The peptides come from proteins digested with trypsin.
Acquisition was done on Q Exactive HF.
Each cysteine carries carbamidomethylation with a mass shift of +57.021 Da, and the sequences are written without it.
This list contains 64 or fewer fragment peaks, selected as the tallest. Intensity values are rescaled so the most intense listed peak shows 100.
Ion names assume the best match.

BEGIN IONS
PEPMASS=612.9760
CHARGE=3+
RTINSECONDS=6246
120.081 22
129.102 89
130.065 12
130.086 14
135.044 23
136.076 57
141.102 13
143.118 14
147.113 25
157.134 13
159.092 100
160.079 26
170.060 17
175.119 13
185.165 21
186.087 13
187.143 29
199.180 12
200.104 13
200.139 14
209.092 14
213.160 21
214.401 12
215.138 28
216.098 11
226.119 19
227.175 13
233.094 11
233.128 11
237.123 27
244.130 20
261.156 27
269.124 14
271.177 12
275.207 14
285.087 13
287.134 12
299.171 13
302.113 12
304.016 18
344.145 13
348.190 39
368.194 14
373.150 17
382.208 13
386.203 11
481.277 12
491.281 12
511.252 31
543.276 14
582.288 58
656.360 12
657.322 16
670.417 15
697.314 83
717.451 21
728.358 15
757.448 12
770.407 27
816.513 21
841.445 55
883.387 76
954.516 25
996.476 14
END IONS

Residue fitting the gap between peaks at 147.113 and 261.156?
Observed difference: 114.043. Matching residue: asparagine (N). Residue mass: 114.043.

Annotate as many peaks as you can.
y1 +K at 147.113 | y2 +N at 261.156 | y3 +S at 348.190 | y4 +Y at 511.252 | y5 +A at 582.288 | y6 +D at 697.314 | y7 +W at 883.387 | y8 +L at 996.476 | b2 +AK at 200.139 | b5 +N[+0.9840]DL at 543.276 | b6 +I at 656.360 | b8 +GG at 770.407 | b9 +A at 841.445 | b10 +L at 954.516 | y1-H2O at 129.102 | y1-NH3 at 130.086 | y2-NH3 at 244.130 | internal GGA at 186.087 | internal LI-CO at 199.180 | internal LI at 227.175 | internal IGGA at 299.171 | internal WD at 302.113 | internal N[+0.9840]DL at 344.145 | internal WDA at 373.150 | Imm-Y at 136.076 | Imm-W at 159.092

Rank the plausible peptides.
AKN[+0.9840]DLIGGALWDAYSNK
Certainty: 0.95
Runners-up: none in contention

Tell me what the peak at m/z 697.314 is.
m/z: 697.314 | Ion: y6 | Description: the last 6 residues (DAYSNK), charge 1+

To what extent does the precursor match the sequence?
Error +0.4 ppm vs. calculated m/z 612.9757.

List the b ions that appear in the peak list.
b2, b5, b6, b8, b9 and b10.